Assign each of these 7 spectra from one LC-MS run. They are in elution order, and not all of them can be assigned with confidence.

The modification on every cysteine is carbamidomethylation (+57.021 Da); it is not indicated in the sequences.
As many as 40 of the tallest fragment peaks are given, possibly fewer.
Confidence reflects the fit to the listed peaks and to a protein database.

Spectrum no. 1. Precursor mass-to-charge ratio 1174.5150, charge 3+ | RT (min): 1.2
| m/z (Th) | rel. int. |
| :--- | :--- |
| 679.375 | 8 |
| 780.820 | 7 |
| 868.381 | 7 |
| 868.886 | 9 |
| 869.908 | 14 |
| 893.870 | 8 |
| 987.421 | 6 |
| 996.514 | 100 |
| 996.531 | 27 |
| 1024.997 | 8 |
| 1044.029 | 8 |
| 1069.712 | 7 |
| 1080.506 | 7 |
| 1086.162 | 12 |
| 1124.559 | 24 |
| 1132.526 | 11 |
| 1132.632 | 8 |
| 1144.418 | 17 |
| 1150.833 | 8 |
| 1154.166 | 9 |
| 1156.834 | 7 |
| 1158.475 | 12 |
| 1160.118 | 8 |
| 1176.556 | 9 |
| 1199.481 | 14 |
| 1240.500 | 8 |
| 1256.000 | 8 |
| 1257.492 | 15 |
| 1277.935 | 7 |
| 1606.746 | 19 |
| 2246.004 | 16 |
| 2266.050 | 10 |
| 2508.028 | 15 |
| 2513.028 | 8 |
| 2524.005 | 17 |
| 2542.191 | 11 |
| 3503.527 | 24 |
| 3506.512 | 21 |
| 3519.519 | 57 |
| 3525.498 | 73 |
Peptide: ESFSNDWDYIDNGQ(+0.98)IEGFDYQPGYEYVLR with an M+1 precursor
Match probability: 40%
Competing matches: ESFSNDWDYIDN(+0.98)GQ(+0.98)IEGFDYQPGYEYVLR - 15%
Identified fragments for the first candidate: 679.375 is y5, 996.514 is y8, 1124.559 is y9, 1606.746 is y13, 1132.526 is y19++, 1144.418 is b9, 1257.492 is b10, 2246.004 is y19-H2O, 1240.500 is b10-NH3

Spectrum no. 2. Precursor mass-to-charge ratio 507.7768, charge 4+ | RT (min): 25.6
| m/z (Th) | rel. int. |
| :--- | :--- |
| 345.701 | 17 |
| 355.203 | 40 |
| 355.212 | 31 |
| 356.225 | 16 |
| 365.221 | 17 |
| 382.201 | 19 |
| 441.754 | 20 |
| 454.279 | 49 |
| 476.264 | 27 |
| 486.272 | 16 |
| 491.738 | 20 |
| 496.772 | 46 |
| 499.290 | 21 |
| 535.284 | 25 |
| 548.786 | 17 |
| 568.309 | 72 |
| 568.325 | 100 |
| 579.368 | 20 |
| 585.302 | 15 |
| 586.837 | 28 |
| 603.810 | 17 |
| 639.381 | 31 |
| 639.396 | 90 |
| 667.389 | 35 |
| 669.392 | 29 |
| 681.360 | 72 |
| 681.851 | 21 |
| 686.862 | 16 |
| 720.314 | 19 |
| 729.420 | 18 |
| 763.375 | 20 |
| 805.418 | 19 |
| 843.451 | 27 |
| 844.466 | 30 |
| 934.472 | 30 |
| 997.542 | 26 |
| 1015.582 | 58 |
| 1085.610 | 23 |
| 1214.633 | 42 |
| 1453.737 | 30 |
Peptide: RPTVNVFENKNKIEN(+0.98)PK
Match probability: 65%
Competing matches: RPTVNVFENKN(+0.98)KIENPK - 15%
Identified fragments for the first candidate: 729.420 is y6, 843.451 is y7, 486.272 is y8++, 1085.610 is y9, 1214.633 is y10, 681.360 is y11++, 355.212 is b3, 454.279 is b4, 568.325 is b5, 667.389 is b6, 639.396 is a6

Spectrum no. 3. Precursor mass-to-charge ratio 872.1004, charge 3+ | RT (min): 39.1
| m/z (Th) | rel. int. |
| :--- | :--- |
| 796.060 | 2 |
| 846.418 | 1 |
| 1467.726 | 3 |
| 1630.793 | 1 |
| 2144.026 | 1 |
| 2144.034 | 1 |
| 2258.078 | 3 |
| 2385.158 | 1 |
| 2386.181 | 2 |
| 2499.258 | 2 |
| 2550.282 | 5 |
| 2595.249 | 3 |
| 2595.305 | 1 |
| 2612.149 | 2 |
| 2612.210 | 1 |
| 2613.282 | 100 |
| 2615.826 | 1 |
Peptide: NLKNDAVDIYPSQVKDM(+15.99)MTISSK with an M+1 precursor
Match probability: 45%
Competing matches: N(+0.98)LKNDAVDIYPSQVKDM(+15.99)MTISSK - 20%; N(+0.98)LKNDAVDIYPSQVKDMM(+15.99)TISSK - 15%
Identified fragments for the first candidate: 1467.726 is y13, 1630.793 is y14, 2144.026 is y19, 2258.078 is y20, 2386.181 is y21, 796.060 is y21+++, 2499.258 is y22

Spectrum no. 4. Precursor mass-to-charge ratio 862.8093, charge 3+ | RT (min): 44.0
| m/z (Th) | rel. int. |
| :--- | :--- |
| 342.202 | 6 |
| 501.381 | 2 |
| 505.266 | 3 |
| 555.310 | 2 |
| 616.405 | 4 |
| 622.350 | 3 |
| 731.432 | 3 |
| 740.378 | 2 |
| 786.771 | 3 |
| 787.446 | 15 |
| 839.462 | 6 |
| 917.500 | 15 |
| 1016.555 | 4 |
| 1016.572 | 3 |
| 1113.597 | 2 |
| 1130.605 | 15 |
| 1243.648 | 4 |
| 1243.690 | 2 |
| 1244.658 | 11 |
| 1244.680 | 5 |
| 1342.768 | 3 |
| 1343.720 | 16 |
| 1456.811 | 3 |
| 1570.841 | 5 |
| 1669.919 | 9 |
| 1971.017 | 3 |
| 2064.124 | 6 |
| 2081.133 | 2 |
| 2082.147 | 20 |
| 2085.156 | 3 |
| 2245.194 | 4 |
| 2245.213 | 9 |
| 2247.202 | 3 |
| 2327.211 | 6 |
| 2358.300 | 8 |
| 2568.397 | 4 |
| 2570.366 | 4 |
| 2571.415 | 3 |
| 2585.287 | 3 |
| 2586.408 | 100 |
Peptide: LDIYPTKVEGQVINVEGN(+0.98)DKILK
Match probability: 99%
Competing matches: none close
Calculated monoisotopic mass: 2585.3952 Da | Bond coverage: 12 of 22
Identified fragments: 501.381 is y4, 616.405 is y5, 731.432 is y6, 917.500 is y8, 1016.555 is y9, 1130.605 is y10, 1243.690 is y11, 622.350 is y11++, 1342.768 is y12, 2082.147 is y19, 2245.213 is y20, 2358.300 is y21, 786.771 is y21+++, 342.202 is b3, 505.266 is b4, 1244.658 is b11, 1343.720 is b12, 1456.811 is b13, 1570.841 is b14, 1669.919 is b15, 1971.017 is b18, 2327.211 is b21, 1113.597 is y10-NH3, 2064.124 is y19-H2O, 2586.408 is precursor

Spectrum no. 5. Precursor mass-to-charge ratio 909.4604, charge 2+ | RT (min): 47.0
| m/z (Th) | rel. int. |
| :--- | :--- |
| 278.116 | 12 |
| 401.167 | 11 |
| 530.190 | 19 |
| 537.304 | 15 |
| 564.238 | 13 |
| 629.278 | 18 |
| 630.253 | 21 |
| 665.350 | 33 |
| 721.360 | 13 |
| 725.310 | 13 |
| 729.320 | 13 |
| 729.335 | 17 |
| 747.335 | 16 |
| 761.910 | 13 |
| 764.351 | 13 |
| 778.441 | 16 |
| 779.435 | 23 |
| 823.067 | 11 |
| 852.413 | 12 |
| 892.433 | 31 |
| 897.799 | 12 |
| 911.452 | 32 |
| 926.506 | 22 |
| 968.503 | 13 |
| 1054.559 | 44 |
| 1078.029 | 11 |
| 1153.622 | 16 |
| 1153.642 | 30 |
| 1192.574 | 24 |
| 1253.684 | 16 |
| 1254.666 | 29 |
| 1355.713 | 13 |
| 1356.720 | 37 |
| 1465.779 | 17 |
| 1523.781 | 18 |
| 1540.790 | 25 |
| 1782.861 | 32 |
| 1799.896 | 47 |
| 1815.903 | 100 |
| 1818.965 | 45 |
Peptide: NYGQTTVQ(+0.98)FIQYINK
Match probability: 60%
Competing matches: NYGQTTVQFIQ(+0.98)YINK - 20%
Identified fragments for the first candidate: 537.304 is y4, 665.350 is y5, 778.441 is y6, 1054.559 is y8, 1153.622 is y9, 1254.666 is y10, 1355.713 is y11, 1540.790 is y13, 278.116 is b2, 564.238 is b5, 764.351 is b7, 1465.779 is y12-H2O, 1523.781 is y13-NH3, 747.335 is b7-NH3

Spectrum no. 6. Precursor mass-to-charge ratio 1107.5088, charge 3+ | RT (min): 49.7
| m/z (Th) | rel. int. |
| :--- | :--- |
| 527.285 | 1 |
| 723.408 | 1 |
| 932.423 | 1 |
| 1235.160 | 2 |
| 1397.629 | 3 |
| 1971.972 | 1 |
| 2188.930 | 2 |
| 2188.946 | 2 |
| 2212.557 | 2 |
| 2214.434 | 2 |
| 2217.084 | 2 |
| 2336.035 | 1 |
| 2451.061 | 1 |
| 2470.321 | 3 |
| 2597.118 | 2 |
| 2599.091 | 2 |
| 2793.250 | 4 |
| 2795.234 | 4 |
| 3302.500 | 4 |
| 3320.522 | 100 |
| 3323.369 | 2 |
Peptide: LAVENPVFDFGDAPDDYELNNQ(+0.98)HNYVPAR
Match probability: 15%
Competing matches: LAVENPVFDFGDAPDDYELNN(+0.98)QHNYVPAR - 15%; LAVENPVFDFGDAPDDYELNNQHN(+0.98)YVPAR - 15%; LAVENPVFDFGDAPDDYELN(+0.98)NQHNYVPAR - 10%
Identified fragments for the first candidate: 2188.946 is y19, 2451.061 is y21, 1397.629 is y24++, 527.285 is b5, 723.408 is b7, 2336.035 is b21, 3320.522 is precursor

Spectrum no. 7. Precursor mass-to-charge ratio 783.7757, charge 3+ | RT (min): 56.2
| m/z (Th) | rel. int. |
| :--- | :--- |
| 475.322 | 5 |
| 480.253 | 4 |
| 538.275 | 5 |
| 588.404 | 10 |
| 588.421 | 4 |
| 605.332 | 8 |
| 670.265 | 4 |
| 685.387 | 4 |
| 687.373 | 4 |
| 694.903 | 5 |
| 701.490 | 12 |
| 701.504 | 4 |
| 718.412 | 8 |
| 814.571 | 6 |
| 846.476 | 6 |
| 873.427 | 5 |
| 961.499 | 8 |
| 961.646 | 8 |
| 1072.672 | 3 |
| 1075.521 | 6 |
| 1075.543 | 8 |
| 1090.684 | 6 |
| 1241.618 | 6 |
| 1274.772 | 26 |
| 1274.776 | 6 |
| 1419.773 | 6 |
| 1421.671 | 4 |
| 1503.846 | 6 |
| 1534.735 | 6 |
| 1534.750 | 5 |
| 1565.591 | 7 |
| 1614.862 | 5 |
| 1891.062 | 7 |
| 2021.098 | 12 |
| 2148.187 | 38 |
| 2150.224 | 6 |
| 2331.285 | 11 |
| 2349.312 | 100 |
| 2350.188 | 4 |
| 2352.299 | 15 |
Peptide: SIKEFLQN(+0.98)NPSEFILLSIKK
Match probability: 98%
Competing matches: none close
Calculated monoisotopic mass: 2348.2991 Da | Bond coverage: 12 of 19
Identified fragments: 475.322 is y4, 588.404 is y5, 701.490 is y6, 814.571 is y7, 961.646 is y8, 1090.684 is y9, 1274.772 is y11, 694.903 is y12++, 1503.846 is y13, 2021.098 is y17, 605.332 is b5, 718.412 is b6, 846.476 is b7, 961.499 is b8, 1075.543 is b9, 538.275 is b9++, 1072.672 is y9-H2O, 1614.862 is y14-NH3, 1241.618 is b11-H2O, 2349.312 is precursor, 687.373 is internal PSEFIL

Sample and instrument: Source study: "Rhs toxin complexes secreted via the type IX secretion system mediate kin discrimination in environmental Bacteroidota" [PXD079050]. The sample was sourced from Chryseobacterium nematophagum. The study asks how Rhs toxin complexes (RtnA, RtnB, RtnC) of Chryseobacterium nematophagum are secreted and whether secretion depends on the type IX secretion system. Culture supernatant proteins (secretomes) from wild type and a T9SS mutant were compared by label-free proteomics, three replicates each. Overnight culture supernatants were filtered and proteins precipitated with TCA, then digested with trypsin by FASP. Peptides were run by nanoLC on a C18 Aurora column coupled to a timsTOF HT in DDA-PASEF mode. Sample conditions: material: culture supernatant (secreted proteins); genotype: wild type; time: overnight culture; extract: TCA precipitation. Digestion enzyme: trypsin. For these measurements the instrument was timsTOF HT.